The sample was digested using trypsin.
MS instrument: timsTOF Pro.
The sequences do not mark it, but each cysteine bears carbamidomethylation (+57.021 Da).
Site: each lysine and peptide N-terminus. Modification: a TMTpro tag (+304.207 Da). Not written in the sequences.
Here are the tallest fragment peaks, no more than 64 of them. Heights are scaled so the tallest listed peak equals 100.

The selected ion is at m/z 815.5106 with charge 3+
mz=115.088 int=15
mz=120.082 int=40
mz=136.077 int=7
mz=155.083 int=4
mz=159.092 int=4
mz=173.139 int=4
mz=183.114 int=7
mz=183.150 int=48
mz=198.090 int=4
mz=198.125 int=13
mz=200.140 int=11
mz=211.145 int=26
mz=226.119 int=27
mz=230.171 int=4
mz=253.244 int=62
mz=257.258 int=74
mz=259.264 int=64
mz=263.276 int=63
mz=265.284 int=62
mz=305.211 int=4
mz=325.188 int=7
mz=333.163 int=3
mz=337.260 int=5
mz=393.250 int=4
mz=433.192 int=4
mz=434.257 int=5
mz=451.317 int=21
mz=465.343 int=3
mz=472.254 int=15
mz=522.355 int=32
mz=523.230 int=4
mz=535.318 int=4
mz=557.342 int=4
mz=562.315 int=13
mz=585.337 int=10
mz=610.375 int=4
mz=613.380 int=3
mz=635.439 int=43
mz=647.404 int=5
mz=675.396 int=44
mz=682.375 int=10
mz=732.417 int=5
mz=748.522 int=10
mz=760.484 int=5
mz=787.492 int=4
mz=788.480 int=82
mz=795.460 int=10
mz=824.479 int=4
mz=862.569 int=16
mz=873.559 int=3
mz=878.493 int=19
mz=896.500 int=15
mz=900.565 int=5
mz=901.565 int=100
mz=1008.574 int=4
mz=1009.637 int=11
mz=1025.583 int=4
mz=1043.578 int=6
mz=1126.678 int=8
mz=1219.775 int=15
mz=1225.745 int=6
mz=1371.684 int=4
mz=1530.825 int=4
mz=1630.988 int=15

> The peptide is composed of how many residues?
Residue count: 16.

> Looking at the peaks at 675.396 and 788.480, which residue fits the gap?
Gap of 113.084 observed, consistent with residue mass 113.084 for leucine or isoleucine (L/I).

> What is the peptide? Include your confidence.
{"EQLIIPQVPLFNILAK": "99%"}

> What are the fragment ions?
b5 (901.565); b4 (788.480); b3 (675.396); y3 (635.439); imm. F (120.082); y2 (522.355); y1 (451.317); y5 (862.569); y8 (1219.775); PLFN internal (472.254); b2 (562.315); y6 (1009.637); y4 (748.522); PLFNI internal (585.337); b7 (1126.678); PQV internal (325.188); b8 (1225.745); b1 (434.257); a4 (760.484); a3 (647.404); tag ion (305.211)

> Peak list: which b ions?
b1, b2, b3, b4, b5, b7 and b8.

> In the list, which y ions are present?
y1, y2, y3, y4, y5, y6 and y8.

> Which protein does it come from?
Ubiquitin carboxyl-terminal hydrolase 39 (Usp39, G3HPY5), residues 405 to 420.